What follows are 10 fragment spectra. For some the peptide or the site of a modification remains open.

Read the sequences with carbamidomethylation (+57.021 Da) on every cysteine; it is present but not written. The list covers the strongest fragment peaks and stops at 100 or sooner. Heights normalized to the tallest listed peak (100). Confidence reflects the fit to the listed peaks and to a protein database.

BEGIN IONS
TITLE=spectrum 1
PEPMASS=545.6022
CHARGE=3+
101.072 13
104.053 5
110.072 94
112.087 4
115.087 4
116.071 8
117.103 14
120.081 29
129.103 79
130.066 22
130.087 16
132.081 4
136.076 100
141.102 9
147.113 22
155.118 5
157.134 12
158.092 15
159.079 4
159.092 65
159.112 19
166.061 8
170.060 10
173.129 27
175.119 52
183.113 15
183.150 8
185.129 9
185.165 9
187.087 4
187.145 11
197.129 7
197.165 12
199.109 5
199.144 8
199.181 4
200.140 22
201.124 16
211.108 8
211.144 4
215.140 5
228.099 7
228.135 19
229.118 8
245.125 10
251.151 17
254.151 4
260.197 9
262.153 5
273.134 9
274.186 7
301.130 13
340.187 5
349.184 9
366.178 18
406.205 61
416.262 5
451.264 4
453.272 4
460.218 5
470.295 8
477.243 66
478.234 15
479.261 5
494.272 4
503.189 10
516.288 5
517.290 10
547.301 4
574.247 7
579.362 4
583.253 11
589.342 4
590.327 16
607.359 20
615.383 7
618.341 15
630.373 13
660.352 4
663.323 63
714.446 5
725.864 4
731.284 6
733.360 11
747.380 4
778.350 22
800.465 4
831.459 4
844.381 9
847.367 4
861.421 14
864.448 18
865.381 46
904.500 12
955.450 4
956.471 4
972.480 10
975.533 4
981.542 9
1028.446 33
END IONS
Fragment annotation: 175.119 y1 +R, 262.153 y2 +S, 349.184 y3 +S, 406.205 y4 +G, 477.243 y5 +A, 663.323 y6 +W, 778.350 y7 +D, 865.381 y8 +S, 1028.446 y9 +Y, 583.253 y10++ +H, 470.295 b4, 607.359 b5 +H, 972.480 b8 +YSD, 158.092 y1-NH3, 245.125 y2-NH3, 460.218 y5-NH3, 847.367 y8-H2O, 574.247 y10-H2O++, 340.187 b3-NH3, 453.272 b4-NH3, 589.342 b5-H2O, 590.327 b5-NH3, 955.450 b8-NH3, 478.234 b8-NH3++, 579.362 a5, 201.124 int. LD-CO, 229.118 int. LD, 251.151 int. IH, 273.134 int. HY-CO, 301.130 int. HY, 366.178 int. DIH, 479.261 int. LDIH, 503.189 int. HYSD, 110.072 immonium H, 112.087 immonium R-NH3, 136.076 immonium Y, 159.092 immonium W
Top candidate: KLDIHYSDWAGSSR
Match confidence: very strong
Source protein: Large ribosomal subunit protein mL43 (mrpl51, Q7S300)

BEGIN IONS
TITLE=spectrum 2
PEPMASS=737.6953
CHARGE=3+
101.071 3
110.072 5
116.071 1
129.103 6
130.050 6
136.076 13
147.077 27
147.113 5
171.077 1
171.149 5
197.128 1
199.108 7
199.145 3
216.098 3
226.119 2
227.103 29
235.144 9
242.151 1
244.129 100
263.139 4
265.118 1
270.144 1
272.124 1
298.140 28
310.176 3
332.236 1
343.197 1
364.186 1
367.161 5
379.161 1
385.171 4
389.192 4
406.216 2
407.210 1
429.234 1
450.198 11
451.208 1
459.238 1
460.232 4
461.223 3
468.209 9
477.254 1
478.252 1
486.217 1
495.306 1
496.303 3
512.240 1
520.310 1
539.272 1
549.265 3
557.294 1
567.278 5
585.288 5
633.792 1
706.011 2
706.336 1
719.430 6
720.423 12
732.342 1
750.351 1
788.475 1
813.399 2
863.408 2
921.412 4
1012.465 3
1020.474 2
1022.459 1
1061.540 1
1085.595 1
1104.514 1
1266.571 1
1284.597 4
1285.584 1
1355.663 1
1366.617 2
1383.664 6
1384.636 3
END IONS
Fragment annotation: 147.077 y1 +Q, 244.129 y2 +P, 343.197 y3 +V, 263.139 b2 +VY, 364.186 b3 +T, 1284.597 b13, 1383.664 b14 +V, 130.050 y1-NH3, 226.119 y2-H2O, 227.103 y2-NH3, 585.288 y6-NH3, 633.792 b13-H2O++, 732.342 b15-NH3++, 235.144 a2, 1355.663 a14, 197.128 int. VP, 199.108 int. TP, 216.098 int. TN, 265.118 int. YT, 270.144 int. TPA, 298.140 int. PEA, 385.171 int. PEAS, 486.217 int. PEAST, 101.071 immonium Q, 110.072 immonium H, 136.076 immonium Y
Top candidate: VYTPAHTNGATNGVPEASTVPQ
Match confidence: strong
Source protein: Methylenetetrahydrofolate reductase 1 (NCU07690, Q7S830)

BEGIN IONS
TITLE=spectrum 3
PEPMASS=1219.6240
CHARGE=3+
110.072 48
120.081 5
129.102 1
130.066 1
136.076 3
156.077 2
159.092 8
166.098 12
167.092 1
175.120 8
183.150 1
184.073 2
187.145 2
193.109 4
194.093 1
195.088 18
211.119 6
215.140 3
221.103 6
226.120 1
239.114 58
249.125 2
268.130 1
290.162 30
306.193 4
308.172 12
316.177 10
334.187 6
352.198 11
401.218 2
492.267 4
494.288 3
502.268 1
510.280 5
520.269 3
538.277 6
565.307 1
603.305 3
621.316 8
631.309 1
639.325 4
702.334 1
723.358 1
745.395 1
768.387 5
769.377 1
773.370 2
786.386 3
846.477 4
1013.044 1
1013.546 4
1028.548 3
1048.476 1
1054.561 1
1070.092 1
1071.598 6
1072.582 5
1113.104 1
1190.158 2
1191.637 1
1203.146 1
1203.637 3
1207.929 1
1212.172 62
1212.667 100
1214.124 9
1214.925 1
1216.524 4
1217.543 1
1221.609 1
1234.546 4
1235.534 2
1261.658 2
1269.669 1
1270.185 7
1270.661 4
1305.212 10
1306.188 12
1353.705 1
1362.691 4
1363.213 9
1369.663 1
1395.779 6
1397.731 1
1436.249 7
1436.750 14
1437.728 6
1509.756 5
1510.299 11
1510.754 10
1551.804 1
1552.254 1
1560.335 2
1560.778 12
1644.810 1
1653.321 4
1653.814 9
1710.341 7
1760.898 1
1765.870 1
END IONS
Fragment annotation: 175.120 y1 +R, 565.307 y4 +YVQ, 846.477 y7 +PLA, 1071.598 y9 +PQ, 1395.779 y12 +PLN, 1013.044 y18++, 1113.104 y20++ +SI, 1212.172 y22++ +PT, 1269.669 y23++ +D, 1305.212 y24++ +A, 1362.691 y25++ +D, 1436.249 y26++ +F, 1509.756 y27++ +F, 1653.321 y29++ +WT, 239.114 b2 +HT, 352.198 b3 +L, 538.277 b4 +W, 639.325 b5 +T, 786.386 b6 +F, 1048.476 b8 +FD, 1234.546 b10 +AD, 1054.561 y9-NH3, 1203.146 y22-H2O++, 1203.637 y22-NH3++, 1353.705 y25-H2O++, 1551.804 y28-NH3++, 1644.810 y29-NH3++, 221.103 b2-H2O, 334.187 b3-H2O, 520.269 b4-H2O, 621.316 b5-H2O, 768.387 b6-H2O, 1216.524 b10-H2O, 211.119 a2, 510.280 a4, 187.145 int. TL-CO, 215.140 int. TL, 226.120 int. PQ, 401.218 int. TLW, 502.268 int. TLWT, 110.072 immonium H, 120.081 immonium F, 136.076 immonium Y, 159.092 immonium W, 1212.667 y22++ isotope, 1436.750 y26++ isotope, 1653.814 y29++ isotope
Top candidate: HTLWTFFDADPTSIAMASLRPLNPQPLAYVQR
Match confidence: very strong
Source protein: Acetyltransferase (NCU04583, Q1K655)

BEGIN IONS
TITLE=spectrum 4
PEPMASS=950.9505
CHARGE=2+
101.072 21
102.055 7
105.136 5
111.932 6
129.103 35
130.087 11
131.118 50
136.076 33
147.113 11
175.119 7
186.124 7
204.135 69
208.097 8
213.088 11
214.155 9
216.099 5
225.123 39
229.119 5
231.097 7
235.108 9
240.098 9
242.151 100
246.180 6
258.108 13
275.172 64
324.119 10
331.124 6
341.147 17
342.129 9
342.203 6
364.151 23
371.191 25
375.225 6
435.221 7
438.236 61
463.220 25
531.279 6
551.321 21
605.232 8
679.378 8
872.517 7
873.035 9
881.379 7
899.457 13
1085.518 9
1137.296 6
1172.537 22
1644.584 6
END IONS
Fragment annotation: 147.113 y1 +K, 204.135 y2 +G, 275.172 y3 +A, 438.236 y4 +Y, 551.321 y5 +L, 679.378 y6 +Q, 899.457 y8 +GY, 1085.518 y10 +GE, 242.151 b2 +LQ, 371.191 b3 +E, 129.103 y1-H2O, 130.087 y1-NH3, 186.124 y2-H2O, 225.123 b2-NH3, 214.155 a2, 213.088 int. ET-H2O, 216.099 int. QS, 231.097 int. ET, 235.108 int. YA, 240.098 int. QE-H2O, 258.108 int. QE, 331.124 int. SGEG, 101.072 immonium Q, 102.055 immonium E, 136.076 immonium Y
Top candidate: LQETEQSGEGYQLYAGK
Match confidence: very strong
Source protein: Cytochrome c oxidase assembly protein (cyt-1, Q7SER7)

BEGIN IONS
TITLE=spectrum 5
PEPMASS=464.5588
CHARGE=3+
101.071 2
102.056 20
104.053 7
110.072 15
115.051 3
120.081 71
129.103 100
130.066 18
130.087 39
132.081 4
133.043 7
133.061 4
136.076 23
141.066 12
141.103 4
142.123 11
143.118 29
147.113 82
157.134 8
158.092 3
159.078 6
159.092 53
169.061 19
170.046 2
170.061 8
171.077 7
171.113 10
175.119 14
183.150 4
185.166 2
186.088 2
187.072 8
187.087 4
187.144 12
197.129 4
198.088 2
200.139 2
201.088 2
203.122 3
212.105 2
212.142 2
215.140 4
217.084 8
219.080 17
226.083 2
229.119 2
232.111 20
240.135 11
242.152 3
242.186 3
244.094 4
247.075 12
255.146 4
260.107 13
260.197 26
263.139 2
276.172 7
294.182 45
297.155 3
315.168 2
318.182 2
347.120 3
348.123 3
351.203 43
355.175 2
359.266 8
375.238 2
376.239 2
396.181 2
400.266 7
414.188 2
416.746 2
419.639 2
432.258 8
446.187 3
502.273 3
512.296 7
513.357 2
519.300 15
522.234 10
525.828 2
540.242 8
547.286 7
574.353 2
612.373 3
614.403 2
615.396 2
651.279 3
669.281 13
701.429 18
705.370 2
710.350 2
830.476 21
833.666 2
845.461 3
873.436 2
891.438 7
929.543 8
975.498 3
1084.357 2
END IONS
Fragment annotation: 147.113 y1 +K, 260.197 y2 +L, 359.266 y3 +V, 519.300 y4 +C, 705.370 y5 +W, 891.438 y7 +GE, 187.072 b2 +EG, 244.094 b3 +G, 129.103 y1-H2O, 130.087 y1-NH3, 242.186 y2-H2O, 502.273 y4-NH3, 873.436 y7-H2O, 169.061 b2-H2O, 226.083 b3-H2O, 540.242 b6-H2O, 669.281 b7-H2O, 102.056 a1, 159.078 a2, 297.155 int. GEK-H2O, 315.168 int. GEK, 446.187 int. WCV, 133.043 immonium C(cam), 159.092 immonium W
Top candidate: EGGEKGEWCVLK
Match confidence: very strong
Source protein: Phosphoribosylformylglycinamidine cyclo-ligase (NCU00177, Q7RXB0)

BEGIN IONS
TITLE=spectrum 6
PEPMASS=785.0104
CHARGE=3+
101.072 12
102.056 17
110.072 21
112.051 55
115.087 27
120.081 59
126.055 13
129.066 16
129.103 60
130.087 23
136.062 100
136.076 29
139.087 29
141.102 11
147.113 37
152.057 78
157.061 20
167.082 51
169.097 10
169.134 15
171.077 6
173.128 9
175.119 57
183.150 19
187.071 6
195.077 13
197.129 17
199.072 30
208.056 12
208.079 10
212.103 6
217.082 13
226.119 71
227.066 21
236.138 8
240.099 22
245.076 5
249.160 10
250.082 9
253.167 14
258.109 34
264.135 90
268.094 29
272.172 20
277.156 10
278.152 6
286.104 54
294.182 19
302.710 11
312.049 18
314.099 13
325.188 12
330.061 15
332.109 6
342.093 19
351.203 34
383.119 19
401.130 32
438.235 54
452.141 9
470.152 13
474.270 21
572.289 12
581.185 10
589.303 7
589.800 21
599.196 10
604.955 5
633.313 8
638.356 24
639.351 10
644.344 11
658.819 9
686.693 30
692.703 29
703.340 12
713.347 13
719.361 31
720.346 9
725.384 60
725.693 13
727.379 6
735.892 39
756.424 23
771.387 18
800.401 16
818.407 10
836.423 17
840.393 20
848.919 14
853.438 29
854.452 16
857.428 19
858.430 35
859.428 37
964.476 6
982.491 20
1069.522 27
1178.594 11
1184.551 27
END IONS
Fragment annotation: 175.119 y1 +R, 272.172 y2 +P, 474.270 y4 +TT, 589.303 y5 +D, 703.340 y6 +N, 840.393 y7 +H, 1178.594 y10 +PQL, 589.800 y10++, 633.313 y11++ +S, 277.156 b2 +IY, 249.160 a2, 101.072 immonium Q, 110.072 immonium H, 136.076 immonium Y
Top candidate: IYS[Phospho]PPPVS[Phospho]SSPQLHNDTTPR
Match confidence: very weak
Could also be: IY[Phospho]S[Phospho]PPPVSSSPQLHNDTTPR, very weak; IYS[Phospho]PPPVSS[Phospho]SPQLHNDTTPR, very weak; IYS[Phospho]PPPVSSS[Phospho]PQLHNDTTPR, very weak

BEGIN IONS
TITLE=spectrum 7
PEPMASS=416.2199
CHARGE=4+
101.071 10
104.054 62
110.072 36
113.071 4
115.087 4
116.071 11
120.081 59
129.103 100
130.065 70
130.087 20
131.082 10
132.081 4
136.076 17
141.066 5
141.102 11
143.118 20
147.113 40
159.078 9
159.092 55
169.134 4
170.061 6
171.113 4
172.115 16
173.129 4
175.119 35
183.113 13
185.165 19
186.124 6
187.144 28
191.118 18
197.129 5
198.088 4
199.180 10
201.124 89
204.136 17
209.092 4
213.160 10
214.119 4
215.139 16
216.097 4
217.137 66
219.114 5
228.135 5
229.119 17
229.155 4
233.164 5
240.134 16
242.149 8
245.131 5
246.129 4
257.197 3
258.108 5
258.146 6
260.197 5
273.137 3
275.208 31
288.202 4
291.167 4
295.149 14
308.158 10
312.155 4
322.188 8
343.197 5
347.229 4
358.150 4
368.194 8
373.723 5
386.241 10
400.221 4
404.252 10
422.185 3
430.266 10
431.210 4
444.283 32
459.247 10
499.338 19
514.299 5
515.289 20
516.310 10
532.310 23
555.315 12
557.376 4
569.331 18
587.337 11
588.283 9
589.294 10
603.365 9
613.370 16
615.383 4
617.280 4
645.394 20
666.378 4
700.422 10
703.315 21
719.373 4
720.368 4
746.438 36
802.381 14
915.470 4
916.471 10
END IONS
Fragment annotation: 147.113 y1 +K, 275.208 y2 +K, 404.252 y3 +E, 532.310 y4 +Q, 645.394 y5 +L, 746.438 y6 +T, 373.723 y6++, 430.266 y7++ +L, 431.210 b4, 617.280 b5 +W, 129.103 y1-H2O, 130.087 y1-NH3, 257.197 y2-H2O, 386.241 y3-H2O, 514.299 y4-H2O, 515.289 y4-NH3, 258.146 y4-NH3++, 589.294 a5, 343.197 int. TLQ, 358.150 int. GNW, 101.071 immonium Q, 104.054 immonium M, 159.092 immonium W
Top candidate: MKGNWADLTLQEKK
Match confidence: strong
Source protein: Cytochrome c oxidase subunit 5, mitochondrial (cya-4, P06810)

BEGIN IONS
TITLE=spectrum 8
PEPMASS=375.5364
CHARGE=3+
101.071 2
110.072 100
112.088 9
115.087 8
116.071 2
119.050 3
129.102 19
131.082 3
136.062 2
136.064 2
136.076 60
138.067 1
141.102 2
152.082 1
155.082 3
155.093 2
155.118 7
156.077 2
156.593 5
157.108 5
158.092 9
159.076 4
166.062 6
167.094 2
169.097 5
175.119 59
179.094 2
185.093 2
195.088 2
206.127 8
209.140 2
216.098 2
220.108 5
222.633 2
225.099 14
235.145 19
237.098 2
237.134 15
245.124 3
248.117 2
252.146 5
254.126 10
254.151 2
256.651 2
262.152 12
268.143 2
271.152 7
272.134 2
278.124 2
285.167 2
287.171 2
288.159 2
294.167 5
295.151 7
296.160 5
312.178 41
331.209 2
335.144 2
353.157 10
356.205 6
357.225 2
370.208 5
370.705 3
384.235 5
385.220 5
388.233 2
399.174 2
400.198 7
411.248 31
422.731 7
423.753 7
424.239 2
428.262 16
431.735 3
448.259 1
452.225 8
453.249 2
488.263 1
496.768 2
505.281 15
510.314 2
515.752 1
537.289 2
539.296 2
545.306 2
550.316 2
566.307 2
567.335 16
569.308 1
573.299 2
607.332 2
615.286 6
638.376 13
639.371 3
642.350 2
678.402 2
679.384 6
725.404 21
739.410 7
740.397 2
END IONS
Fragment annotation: 175.119 y1 +R, 312.178 y2 +H, 156.593 y2++, 411.248 y3 +V, 206.127 y3++, 510.314 y4 +V, 567.335 y5 +G, 638.376 y6 +A, 725.404 y7 +S, 431.735 y8++ +H, 288.159 y8+++, 400.198 b3 +YVH, 615.286 b6 +SAG, 157.108 y1-H2O, 158.092 y1-NH3, 294.167 y2-H2O, 295.151 y2-NH3, 550.316 y5-NH3, 422.731 y8-H2O++, 235.145 a2, 131.082 int. SA-CO, 159.076 int. SA, 209.140 int. VH-CO, 216.098 int. SAG, 225.099 int. HS, 237.134 int. VH, 353.157 int. HSAG, 110.072 immonium H, 112.088 immonium R-NH3, 136.076 immonium Y
Top candidate: YVHSAGVVHR
Match confidence: very strong
Source protein: Mitogen-activated protein kinase hog-1 (hog-1, Q96TL5)

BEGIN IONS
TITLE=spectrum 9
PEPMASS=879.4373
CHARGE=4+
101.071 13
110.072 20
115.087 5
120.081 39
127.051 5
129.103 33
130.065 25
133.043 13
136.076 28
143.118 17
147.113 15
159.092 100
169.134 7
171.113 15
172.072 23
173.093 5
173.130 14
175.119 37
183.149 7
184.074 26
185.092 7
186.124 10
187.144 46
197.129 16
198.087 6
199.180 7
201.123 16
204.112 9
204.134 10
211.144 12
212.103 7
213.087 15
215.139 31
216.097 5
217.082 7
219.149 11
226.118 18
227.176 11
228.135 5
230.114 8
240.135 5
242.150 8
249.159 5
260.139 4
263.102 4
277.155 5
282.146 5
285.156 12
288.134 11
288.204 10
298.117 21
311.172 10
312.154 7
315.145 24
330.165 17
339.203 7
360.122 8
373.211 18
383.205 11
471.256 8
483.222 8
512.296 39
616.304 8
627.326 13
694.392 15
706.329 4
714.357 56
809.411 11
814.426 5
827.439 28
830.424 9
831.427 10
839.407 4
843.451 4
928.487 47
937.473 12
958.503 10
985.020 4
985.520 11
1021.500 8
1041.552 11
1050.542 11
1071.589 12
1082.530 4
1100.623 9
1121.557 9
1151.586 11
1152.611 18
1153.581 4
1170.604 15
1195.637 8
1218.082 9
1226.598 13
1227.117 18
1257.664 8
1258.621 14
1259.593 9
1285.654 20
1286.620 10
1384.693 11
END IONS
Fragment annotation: 175.119 y1 +R, 288.204 y2 +L, 512.296 y4 +SH, 627.326 y5 +D, 714.357 y6 +S, 827.439 y7 +I, 928.487 y8 +T, 1041.552 y9 +I, 1170.604 y10 +E, 1285.654 y11 +D, 1384.693 y12 +V, 985.020 y17++, 1050.542 y18++ +M, 1258.621 y22++, 839.407 y22+++, 215.139 b2 +LT, 616.304 b5 +WQS, 809.411 y7-H2O, 1152.611 y10-H2O, 1153.581 y10-NH3, 197.129 b2-H2O, 383.205 b3-H2O, 187.144 a2, 143.118 int. IG-CO, 171.113 int. IG, 172.072 int. GN, 173.130 int. SI-CO, 185.092 int. PD-CO, 198.087 int. QS-H2O, 201.123 int. SI, 212.103 int. TQ-H2O, 213.087 int. PD, 216.097 int. QS, 228.135 int. LN, 230.114 int. TQ, 242.150 int. QL, 260.139 int. TW-CO, 285.156 int. IGN, 288.134 int. TW, 311.172 int. NVP, 312.154 int. VPD, 315.145 int. WQ, 360.122 int. PDM[Oxidation], 101.071 immonium Q, 110.072 immonium H, 159.092 immonium W
Top candidate: LTWQSIGNVPDM[Oxidation]GMTQLNKVDEITISDSHLR
Match confidence: strong
Could also be: LTWQSIGNVPDMGM[Oxidation]TQLNKVDEITISDSHLR, very weak
Source protein: Clock-controlled gene-15 (ccg-15, Q1K6S6)

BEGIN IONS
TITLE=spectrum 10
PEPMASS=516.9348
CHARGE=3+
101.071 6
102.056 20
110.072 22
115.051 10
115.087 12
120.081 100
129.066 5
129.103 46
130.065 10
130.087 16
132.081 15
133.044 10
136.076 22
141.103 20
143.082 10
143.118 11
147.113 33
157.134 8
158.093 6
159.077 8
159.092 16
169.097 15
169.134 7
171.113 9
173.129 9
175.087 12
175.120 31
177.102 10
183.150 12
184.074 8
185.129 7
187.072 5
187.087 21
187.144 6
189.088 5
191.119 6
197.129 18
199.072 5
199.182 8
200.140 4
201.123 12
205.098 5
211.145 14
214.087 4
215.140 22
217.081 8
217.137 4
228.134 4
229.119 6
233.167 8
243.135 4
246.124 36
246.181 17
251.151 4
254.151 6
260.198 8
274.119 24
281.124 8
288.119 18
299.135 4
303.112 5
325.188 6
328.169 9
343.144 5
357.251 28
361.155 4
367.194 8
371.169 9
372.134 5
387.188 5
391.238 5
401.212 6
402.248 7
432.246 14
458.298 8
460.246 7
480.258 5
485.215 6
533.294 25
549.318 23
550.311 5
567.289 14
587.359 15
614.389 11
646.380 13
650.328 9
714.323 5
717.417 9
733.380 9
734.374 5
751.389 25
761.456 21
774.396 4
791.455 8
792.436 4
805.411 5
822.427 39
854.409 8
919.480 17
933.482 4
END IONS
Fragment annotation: 147.113 y1 +K, 246.181 y2 +V, 432.246 y4 +GE, 533.294 y5 +T, 646.380 y6 +L, 717.417 y7 +A, 933.482 y9 +SE, 143.082 b2 +AA, 303.112 b3 +C, 129.103 y1-H2O, 130.087 y1-NH3, 372.134 b4-H2O, 485.215 b5-H2O, 115.087 a2, 102.056 immonium E, 133.044 immonium C(cam)
Top candidate: AACSILSEALTGEVK
Match confidence: strong
Source protein: 3-oxoacyl-(Acyl-carrier-protein) reductase (NCU04592, Q1K625)

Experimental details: Derived from Neurospora crassa. Proteolysis was carried out with trypsin. MS used: Q Exactive.